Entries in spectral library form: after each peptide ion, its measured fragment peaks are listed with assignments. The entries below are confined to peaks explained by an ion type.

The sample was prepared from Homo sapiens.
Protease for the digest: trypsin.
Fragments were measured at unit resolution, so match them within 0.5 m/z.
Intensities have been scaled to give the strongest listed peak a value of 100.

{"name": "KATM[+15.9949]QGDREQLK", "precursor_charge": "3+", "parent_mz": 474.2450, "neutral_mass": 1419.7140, "peaks": {"147.07": [2, "y1"], "260.21": [2, "y2"], "337.38": [6, "y5++"], "448.00": [12, "b4"], "452.96": [63, "b8++"], "468.58": [15, "p-H2O+++"], "517.68": [8, "b9++"], "561.25": [7, "y9++"], "581.46": [10, "b10++"], "611.58": [24, "y10++"], "638.04": [35, "b11++"], "647.01": [100, "y11++"], "788.44": [2, "y6"]}}
Assignment confidence: near certain, 99%